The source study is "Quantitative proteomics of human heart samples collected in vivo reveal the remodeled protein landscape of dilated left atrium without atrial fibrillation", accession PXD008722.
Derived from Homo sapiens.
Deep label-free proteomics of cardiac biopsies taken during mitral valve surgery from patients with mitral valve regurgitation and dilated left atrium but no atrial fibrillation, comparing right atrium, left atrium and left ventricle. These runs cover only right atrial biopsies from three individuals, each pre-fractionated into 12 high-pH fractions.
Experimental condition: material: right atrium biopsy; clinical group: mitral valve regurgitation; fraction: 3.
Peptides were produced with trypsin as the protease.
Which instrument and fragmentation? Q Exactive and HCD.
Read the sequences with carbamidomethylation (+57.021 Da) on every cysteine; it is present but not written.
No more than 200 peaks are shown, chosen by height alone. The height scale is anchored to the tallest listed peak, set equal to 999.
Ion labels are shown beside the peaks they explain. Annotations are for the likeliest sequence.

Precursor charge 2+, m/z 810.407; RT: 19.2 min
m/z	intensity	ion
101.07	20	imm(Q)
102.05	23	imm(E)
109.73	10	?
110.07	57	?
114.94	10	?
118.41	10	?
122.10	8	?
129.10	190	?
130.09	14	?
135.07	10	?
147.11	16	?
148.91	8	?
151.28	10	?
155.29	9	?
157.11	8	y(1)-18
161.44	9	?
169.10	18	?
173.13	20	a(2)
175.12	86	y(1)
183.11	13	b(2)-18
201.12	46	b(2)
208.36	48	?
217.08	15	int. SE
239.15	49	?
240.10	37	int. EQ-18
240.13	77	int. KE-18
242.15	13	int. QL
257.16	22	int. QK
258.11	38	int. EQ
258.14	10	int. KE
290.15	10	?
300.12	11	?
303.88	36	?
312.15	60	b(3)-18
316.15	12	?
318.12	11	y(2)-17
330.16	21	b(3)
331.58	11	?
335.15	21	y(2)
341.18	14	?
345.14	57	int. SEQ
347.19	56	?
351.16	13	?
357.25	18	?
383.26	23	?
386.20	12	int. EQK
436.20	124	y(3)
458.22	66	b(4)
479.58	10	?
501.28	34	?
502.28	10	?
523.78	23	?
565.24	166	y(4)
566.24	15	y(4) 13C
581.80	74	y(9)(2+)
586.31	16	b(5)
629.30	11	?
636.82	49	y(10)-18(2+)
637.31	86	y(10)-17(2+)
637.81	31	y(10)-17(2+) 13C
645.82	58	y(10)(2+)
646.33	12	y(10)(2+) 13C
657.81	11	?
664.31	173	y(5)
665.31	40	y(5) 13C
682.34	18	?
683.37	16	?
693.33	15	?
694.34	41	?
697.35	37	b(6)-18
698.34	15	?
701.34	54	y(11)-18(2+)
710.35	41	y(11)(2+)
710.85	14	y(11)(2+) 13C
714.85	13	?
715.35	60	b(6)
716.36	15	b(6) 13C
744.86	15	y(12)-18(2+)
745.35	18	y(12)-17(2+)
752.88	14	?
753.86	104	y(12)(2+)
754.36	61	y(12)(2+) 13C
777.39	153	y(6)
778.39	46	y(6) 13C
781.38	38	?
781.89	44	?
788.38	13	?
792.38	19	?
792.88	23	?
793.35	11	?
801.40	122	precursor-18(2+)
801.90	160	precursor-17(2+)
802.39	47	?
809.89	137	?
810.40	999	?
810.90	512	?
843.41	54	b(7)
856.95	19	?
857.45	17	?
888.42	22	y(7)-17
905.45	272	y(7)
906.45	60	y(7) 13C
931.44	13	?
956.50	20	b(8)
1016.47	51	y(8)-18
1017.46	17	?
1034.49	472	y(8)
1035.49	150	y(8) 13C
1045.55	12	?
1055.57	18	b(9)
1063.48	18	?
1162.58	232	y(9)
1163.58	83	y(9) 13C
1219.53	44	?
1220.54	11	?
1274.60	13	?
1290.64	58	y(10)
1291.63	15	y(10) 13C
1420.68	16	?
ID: LSEQKEQLVETCR (almost certain)
Mods: only the fixed ones
Theoretical neutral mass: 1618.7985 Da
Bond coverage: 12 of 12
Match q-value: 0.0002